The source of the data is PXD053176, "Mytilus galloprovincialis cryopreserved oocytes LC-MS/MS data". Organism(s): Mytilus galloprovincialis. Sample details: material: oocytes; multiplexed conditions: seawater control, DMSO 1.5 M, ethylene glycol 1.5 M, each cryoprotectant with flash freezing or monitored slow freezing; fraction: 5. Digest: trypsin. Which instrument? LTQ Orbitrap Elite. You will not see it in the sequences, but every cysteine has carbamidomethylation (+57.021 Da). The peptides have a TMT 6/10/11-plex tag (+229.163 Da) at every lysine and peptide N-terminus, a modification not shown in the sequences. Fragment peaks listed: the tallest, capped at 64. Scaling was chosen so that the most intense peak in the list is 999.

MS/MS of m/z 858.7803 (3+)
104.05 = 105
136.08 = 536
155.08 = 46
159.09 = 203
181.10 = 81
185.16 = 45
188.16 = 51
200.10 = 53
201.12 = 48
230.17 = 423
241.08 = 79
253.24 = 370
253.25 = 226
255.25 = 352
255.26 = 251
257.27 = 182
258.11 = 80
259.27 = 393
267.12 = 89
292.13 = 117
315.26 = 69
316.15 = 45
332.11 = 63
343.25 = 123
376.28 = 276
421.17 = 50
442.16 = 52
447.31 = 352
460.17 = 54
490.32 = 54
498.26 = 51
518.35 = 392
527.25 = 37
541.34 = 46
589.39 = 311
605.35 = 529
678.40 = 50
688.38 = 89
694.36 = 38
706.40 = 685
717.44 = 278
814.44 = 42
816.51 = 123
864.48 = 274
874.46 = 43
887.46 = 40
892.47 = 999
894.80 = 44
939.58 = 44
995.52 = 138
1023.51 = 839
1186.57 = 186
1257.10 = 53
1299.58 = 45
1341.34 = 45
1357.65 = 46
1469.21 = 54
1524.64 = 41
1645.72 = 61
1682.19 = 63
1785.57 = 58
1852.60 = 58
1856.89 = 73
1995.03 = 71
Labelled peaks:
- y1, 376.28
- y2, 447.31
- y3, 518.35
- y4, 589.39
- y5, 717.44
- y6, 816.51
- b1, 343.25
- b2, 490.32
- b3, 605.35
- b4, 706.40
- b5, 892.47
- b6, 1023.51
- b11, 1645.72
- b4-H2O, 688.38
- b5-H2O, 874.46
- a1, 315.26
- a4, 678.40
- a5, 864.48
- a6, 995.52
- internal QA, 200.10
- internal QE, 258.11
- internal YQ, 292.13
- internal SDL, 316.15
- internal ESD, 332.11
- internal YQE, 421.17
- internal QESD, 460.17
- Imm-M, 104.05
- Imm-Y, 136.08
- Imm-W, 159.09
- cleaved tag, 230.17
ID: LFDTWMYQESDLVQAAAK
Chance of being right: 99%
Elemental formula: C112[13C]8H182N24[15N]2O34S; Intensity explained: 69%; Bond coverage: 13 of 17; Source protein: Acyl-coenzyme A oxidase (MGAL_10B014494, A0A8B6F498); Position in protein: 529-546; Order taken from the database: Y7-D11